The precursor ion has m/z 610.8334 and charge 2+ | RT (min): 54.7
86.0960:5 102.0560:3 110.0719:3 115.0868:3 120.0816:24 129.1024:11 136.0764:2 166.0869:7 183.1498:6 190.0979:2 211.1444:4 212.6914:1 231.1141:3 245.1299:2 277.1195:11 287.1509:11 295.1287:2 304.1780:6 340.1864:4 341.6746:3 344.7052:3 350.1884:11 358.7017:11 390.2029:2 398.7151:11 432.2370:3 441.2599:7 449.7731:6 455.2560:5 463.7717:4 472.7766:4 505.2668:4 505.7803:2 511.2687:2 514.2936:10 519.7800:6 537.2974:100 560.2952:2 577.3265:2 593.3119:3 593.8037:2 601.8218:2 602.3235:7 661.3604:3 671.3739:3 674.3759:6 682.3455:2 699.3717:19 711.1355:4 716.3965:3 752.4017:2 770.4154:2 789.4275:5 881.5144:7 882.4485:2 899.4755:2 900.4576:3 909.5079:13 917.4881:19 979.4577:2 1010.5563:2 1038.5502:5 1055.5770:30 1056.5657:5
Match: FRQQRPLEF - firm
PTMs: none | Formula: C56H85N17O14 | Precursor mass error: +5.0 ppm | Explained intensity: 77% | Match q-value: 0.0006 | Observed mass: 1219.652 Da
Ions assigned:
86.0960 5 immonium L/I
102.0560 3 immonium E
110.0719 3 unknown
115.0868 3 unknown
120.0816 24 immonium F
129.1024 11 unknown
136.0764 2 unknown
166.0869 7 y_1
183.1498 6 PL-CO internal
190.0979 2 unknown
211.1444 4 PL internal
212.6914 1 unknown
231.1141 3 unknown
245.1299 2 unknown
277.1195 11 y_2-H2O
287.1509 11 b_2-NH3
295.1287 2 y_2
304.1780 6 b_2
340.1864 4 PLE internal
341.6746 3 unknown
344.7052 3 unknown
350.1884 11 b_5-NH3 2+
358.7017 11 b_5 2+
390.2029 2 y_3-H2O
398.7151 11 b_6-NH3 2+
432.2370 3 b_3
441.2599 7 unknown
449.7731 6 unknown
455.2560 5 b_7-NH3 2+
463.7717 4 b_7 2+
472.7766 4 unknown
505.2668 4 y_4
505.7803 2 unknown
511.2687 2 unknown
514.2936 10 unknown
519.7800 6 b_8-NH3 2+
537.2974 100 y_8 2+
560.2952 2 b_4
577.3265 2 unknown
593.3119 3 unknown
593.8037 2 unknown
601.8218 2 precursor-H2O 2+
602.3235 7 precursor-NH3 2+
661.3604 3 unknown
671.3739 3 unknown
674.3759 6 unknown
682.3455 2 unknown
699.3717 19 b_5-NH3
711.1355 4 unknown
716.3965 3 b_5
752.4017 2 unknown
770.4154 2 unknown
789.4275 5 y_6
881.5144 7 unknown
882.4485 2 unknown
899.4755 2 y_7-H2O
900.4576 3 y_7-NH3
909.5079 13 b_7-NH3
917.4881 19 y_7
979.4577 2 unknown
1010.5563 2 unknown
1038.5502 5 b_8-NH3
1055.5770 30 b_8
1056.5657 5 y_8-NH3

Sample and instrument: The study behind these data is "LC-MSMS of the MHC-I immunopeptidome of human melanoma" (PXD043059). The sample under study is from Homo sapiens. Recorded for this sample: extract: MHC class I immunoprecipitated peptides. No protease was used to prepare these peptides. Mass spectrometer: orbitrap.